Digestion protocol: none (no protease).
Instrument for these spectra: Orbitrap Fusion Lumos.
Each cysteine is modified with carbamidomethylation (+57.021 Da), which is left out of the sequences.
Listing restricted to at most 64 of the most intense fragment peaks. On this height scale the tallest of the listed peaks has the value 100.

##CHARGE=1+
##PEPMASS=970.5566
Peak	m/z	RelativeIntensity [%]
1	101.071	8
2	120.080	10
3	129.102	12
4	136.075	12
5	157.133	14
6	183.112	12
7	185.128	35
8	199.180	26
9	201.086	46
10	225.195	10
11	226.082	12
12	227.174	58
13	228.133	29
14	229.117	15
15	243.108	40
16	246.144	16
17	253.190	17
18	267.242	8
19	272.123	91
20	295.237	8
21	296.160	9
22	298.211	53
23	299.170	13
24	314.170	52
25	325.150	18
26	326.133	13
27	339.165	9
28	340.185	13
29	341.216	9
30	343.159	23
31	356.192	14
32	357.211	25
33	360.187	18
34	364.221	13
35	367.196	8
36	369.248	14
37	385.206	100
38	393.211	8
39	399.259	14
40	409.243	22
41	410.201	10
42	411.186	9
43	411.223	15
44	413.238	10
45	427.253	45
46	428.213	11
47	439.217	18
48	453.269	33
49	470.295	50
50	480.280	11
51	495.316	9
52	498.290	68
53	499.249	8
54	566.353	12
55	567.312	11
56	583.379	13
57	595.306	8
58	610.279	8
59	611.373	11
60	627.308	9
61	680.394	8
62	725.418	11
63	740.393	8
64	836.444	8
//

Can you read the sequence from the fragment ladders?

The precursor has m/z 970.5566 and charge 1+, which gives a neutral mass of 969.549 Da.

For the b series, read from the N-terminus and start from a proton (1.007):
b2 227.174: +226.167 = possibly L/I + L/I
b3 298.211: +71.037 = A
b4 427.253: +129.042 = E
b5 498.290: +71.037 = A
b6 611.373: +113.083 = L/I
b7 725.418: +114.045 = N
Delta (MH+ - H2O - last b): 227.13 = maybe A + R, or L/I + N, or Q + V; order not shown

Result: [gap 226.167]AEALN[gap 227.13], incomplete where a mass is shown. L = Leu or Ile.

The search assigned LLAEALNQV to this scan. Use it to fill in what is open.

The gap of 226.167 is LL, calculated 226.168.
The gap of 227.13 is QV, calculated 227.127.
The peptide's calculated mass is 969.549 Da.

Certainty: high
Ion assignments: 101.071 is Imm-Q, 199.180 is a2, 227.174 is b2, 228.133 is y2-H2O, 246.144 is y2, 272.123 is int. AEA, 296.160 is int. LAE-H2O, 298.211 is b3, 299.170 is int. ALN, 314.170 is int. LAE, 356.192 is int. LNQ, 360.187 is y3, 385.206 is int. LAEA, 399.259 is a4, 409.243 is b4-H2O, 427.253 is b4, 428.213 is int. EALN, 470.295 is a5, 480.280 is b5-H2O, 498.290 is b5, 583.379 is a6, 611.373 is b6, 725.418 is b7, 836.444 is b8-NH3